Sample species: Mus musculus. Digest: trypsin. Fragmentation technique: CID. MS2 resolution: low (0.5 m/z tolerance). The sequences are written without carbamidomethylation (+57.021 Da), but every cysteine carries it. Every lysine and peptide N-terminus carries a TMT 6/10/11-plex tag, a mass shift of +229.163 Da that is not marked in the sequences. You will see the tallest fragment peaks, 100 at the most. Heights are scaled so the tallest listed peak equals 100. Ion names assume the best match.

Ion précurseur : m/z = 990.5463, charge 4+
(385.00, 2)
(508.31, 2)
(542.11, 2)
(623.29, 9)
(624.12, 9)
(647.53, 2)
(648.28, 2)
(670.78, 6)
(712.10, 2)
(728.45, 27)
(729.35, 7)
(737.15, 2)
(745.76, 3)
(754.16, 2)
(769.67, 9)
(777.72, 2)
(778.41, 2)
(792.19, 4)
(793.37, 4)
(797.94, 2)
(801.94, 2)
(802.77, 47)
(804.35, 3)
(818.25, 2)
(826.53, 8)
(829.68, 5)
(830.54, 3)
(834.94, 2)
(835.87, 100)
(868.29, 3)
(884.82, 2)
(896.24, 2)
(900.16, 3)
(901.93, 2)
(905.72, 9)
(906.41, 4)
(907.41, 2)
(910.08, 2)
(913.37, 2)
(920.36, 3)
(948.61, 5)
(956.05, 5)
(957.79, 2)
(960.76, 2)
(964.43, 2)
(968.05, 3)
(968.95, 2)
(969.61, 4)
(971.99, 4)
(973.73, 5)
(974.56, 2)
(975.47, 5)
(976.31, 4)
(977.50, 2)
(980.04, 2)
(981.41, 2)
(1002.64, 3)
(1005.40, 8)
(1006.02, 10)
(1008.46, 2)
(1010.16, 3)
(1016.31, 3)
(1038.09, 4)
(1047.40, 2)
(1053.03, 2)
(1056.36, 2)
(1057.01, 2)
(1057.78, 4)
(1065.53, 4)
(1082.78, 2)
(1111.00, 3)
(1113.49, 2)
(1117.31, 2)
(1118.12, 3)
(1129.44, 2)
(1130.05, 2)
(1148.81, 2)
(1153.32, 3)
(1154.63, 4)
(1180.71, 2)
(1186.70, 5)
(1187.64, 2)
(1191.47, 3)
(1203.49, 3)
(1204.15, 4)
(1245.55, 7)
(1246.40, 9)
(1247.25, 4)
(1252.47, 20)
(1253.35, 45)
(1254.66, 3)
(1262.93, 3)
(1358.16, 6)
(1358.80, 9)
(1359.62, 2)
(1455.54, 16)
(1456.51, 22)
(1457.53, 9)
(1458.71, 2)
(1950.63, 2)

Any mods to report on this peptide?
No, there is none to report.

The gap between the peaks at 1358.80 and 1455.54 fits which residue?
Gap 96.74: proline (P), residue mass 97.05.

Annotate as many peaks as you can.
y11++ (623.29), y13++ (728.45), b17+++ or y19+++ (769.67), b18+++ (802.77), b19+++ (835.87), b21+++ (905.72), y8+ (948.61), y18++ (975.47), b14++ (1006.02), b8-NH3+ (1065.53), b16++ (1118.12), y11+ (1245.55), b19++ (1252.47), y12+ (1358.80), y12+ isotope (1359.62), y13+ (1455.54)

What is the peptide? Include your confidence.
QEGHSEGQVIETQKPQAVVPLPEAGVYIIEVR
Confidence in the match: 99%

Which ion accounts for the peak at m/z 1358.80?
m/z 1358.80 = y12+; the last 12 residues (LPEAGVYIIEVR), charge 1+.

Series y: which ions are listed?
y8, y11, y12, y13 and y18.